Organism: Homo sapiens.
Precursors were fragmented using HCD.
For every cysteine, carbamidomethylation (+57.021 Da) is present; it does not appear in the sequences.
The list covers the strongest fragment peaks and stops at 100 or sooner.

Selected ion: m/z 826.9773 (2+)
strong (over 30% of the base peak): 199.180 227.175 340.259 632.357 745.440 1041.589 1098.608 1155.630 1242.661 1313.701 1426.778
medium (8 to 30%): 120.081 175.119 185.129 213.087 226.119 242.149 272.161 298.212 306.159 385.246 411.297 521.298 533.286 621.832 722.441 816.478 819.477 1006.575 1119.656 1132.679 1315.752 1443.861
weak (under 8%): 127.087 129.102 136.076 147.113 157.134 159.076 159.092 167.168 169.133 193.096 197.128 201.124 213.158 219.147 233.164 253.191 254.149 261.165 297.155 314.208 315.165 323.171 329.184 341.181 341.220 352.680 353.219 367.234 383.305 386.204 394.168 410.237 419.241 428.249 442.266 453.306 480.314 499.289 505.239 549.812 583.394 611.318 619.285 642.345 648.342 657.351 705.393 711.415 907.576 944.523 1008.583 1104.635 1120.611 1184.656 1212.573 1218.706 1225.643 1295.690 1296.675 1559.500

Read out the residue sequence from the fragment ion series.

Precursor m/z = 826.9773, charge = 2+, neutral mass = 1651.940 Da.

The y ions, taken from the C-terminus, build up from water plus a proton (19.018):
y1 175.119: +156.101 = R
y2 306.159: +131.040 = M
y3 419.241: +113.082 = L/I
y4 533.286: +114.045 = N
y5 632.357: +99.071 = V
y6 745.440: +113.083 = L/I
y7 816.478: +71.038 = A
y9 1041.589: +225.111 = a gap that fits P + Q (order open)
y10 1098.608: +57.019 = G
y11 1155.630: +57.022 = G
y12 1242.661: +87.031 = S
y13 1313.701: +71.040 = A
y14 1426.778: +113.077 = L/I
Intact peptide (MH+) less the final y ion: 226.17 = perhaps L/I + L/I

Series: b; read from: N-terminus; start: a proton (1.007):
b2 227.175: +226.168 = perhaps L/I + L/I
b3 340.259: +113.084 = L/I
b4 411.297: +71.038 = A

Partial sequence: [226.168 Da]LASGG[225.111 Da]ALVNLMR. Mass does not tell L from I, so L stands for either.

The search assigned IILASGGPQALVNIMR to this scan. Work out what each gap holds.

- II: calculated 226.168, observed 226.168
- PQ: calculated 225.111, observed 225.111
The peptide's calculated mass is 1651.944 Da.

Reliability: 99%
Fragment assignments:
| m/z | ion |
|---|---|
| 175.119 | y1 |
| 306.159 | y2 |
| 419.241 | y3 |
| 533.286 | y4 |
| 632.357 | y5 |
| 745.440 | y6 |
| 816.478 | y7 |
| 1041.589 | y9 |
| 521.298 | y9++ |
| 1098.608 | y10 |
| 549.812 | y10++ |
| 1155.630 | y11 |
| 1242.661 | y12 |
| 621.832 | y12++ |
| 1313.701 | y13 |
| 657.351 | y13++ |
| 1426.778 | y14 |
| 227.175 | b2 |
| 340.259 | b3 |
| 411.297 | b4 |
| 1225.643 | y12-NH3 |
| 1295.690 | y13-H2O |
| 1296.675 | y13-NH3 |
| 648.342 | y13-H2O++ |
| 480.314 | b5-H2O |
| 819.477 | b9-H2O |
| 199.180 | a2 |
| 157.134 | int. LA-CO |
| 159.076 | int. AS |
| 185.129 | int. LA |
| 213.158 | int. LV |
| 226.119 | int. PQ |
| 254.149 | int. LAS-H2O |
| 272.161 | int. LAS |
| 297.155 | int. PQA |
| 298.212 | int. ILA |
| 329.184 | int. LASG |
| 385.246 | int. ILAS |
| 410.237 | int. PQAL |